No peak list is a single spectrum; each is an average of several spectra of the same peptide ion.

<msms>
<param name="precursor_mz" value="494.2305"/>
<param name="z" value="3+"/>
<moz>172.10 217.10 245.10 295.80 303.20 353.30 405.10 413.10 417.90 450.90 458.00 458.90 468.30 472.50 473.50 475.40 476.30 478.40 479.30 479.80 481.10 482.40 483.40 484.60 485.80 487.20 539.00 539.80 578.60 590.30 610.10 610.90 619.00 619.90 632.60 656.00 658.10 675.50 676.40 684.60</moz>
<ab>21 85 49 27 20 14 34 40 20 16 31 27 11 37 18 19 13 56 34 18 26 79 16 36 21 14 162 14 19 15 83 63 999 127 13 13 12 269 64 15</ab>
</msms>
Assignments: 303.20 -> y2 +KR, 295.80 -> y5²⁺ +ASE, 539.00 -> y9²⁺, 619.00 -> y10²⁺ +C[Carbamidomethyl], 675.50 -> y11²⁺ +L, 245.10 -> b2 +ML, 405.10 -> b3 +C[Carbamidomethyl], 217.10 -> a2, 610.10 -> y10-H2O²⁺ or y10-NH3²⁺
Rank 1: MLC[Carbamidomethyl]LEEDASEKR
Assignment confidence: 0.99
Mods: carbamidomethylation on C3 | Elemental formula: C59H101N17O23S2 | Monoisotopic mass: 1479.6698 Da | Share of listed intensity explained: 65% | Bonds covered: 5 of 11 | Protein's organism: Rattus norvegicus | Order not fixed by the main ion series: L4-D7, A8-E10, K11-R12

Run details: Sample: Rattus norvegicus. The method of fragmentation was CID. Fragment m/z values are accurate only to about 0.5.